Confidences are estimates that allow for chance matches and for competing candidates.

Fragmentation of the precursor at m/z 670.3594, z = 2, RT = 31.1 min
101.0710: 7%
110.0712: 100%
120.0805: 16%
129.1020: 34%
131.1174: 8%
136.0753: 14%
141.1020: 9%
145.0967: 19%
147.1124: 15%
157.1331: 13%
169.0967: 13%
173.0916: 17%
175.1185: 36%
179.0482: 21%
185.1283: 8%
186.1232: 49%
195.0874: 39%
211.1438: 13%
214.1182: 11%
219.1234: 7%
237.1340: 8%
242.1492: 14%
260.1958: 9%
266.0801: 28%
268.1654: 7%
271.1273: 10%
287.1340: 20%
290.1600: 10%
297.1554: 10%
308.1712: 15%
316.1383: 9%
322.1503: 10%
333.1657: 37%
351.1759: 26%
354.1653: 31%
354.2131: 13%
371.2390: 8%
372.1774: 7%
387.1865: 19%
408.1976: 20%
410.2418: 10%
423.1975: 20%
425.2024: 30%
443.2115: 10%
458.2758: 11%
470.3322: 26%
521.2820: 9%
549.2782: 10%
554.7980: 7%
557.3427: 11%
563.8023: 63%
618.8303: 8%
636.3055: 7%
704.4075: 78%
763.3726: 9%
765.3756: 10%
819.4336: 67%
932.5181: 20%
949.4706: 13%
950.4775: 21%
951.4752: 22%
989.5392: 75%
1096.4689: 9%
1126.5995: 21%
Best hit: NVHGIN(+0.98)FVSPVR
Reliability: confident
PTMs: deamidation on N6 | Formula: C60H94N18O17 | Calculated monoisotopic mass: 1338.7044 Da | Precursor mass error: -0.1 ppm | Explained intensity: 58% | Cleavages seen: 9 of 11 | From protein: Dipeptidyl peptidase 1 (CTSC, P53634) | Species: Homo sapiens
Fragment assignments: 110.0712 is imm H, 704.4075 is y6+, 989.5392 is y9+, 819.4336 is y7+, 563.8023 is y10++, 186.1232 is a2+, 195.0874 is HG internal, 333.1657 is b3-H2O+, 175.1185 is y1+, 351.1759 is b3+, 1126.5995 is y10+, 932.5181 is y8+, 408.1976 is b4+, 423.1975 is HGIN(+0.98) internal, 120.0805 is imm F, 308.1712 is HGI internal, 354.2131 is y3-NH3+, 214.1182 is b2+, 458.2758 is y4+, 557.3427 is y5+, 521.2820 is b5+, 371.2390 is y3+, 237.1340 is VH internal, 636.3055 is b6+, 554.7980 is y10-H2O++

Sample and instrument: Sample: Homo sapiens. Conditions of this sample: run type: fraction series; strain: MHCC97H; material: cells; health: hepatocellular carcinoma; method: Q Exactive, data-dependent LC-MS/MS. Fragmentation: HCD.